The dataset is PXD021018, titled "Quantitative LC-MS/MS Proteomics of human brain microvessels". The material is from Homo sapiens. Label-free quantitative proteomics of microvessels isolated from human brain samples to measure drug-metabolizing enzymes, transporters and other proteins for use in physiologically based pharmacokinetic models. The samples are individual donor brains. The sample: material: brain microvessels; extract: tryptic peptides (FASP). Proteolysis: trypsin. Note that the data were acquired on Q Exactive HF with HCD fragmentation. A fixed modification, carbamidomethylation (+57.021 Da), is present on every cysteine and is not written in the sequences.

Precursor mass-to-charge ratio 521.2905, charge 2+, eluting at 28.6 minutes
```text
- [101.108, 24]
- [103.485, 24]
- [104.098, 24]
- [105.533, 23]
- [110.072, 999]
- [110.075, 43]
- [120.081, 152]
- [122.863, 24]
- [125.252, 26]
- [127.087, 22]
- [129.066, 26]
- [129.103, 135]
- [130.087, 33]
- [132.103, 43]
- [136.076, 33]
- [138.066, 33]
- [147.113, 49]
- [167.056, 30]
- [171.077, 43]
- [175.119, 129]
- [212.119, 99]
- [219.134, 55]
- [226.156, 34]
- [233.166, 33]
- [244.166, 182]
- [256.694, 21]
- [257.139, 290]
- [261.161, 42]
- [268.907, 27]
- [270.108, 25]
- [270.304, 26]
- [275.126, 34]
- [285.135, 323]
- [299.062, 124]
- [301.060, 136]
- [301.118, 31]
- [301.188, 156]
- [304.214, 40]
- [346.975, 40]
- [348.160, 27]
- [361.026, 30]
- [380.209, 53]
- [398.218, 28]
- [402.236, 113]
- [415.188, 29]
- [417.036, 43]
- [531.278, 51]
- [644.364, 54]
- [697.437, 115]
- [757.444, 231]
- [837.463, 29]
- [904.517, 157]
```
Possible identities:
  HFLIETGPK, 99%
Precursor error: +0.9 ppm
Share of listed intensity explained: 68%
Bond coverage: 8 of 8
Source protein: Tensin-2 (TNS2, Q63HR2)
Neutral mass: 1040.566 Da
Marked peaks: 101.108: immonium K; 110.072: immonium H; 120.081: immonium F; 129.103: y1-H2O; 130.087: y1-NH3; 147.113: y1; 226.156: y2-H2O; 233.166: int. FL-CO; 244.166: y2; 257.139: a2; 261.161: int. FL; 285.135: b2; 301.188: y3; 380.209: b3-H2O; 398.218: b3; 402.236: y4; 531.278: y5; 644.364: y6; 757.444: y7; 904.517: y8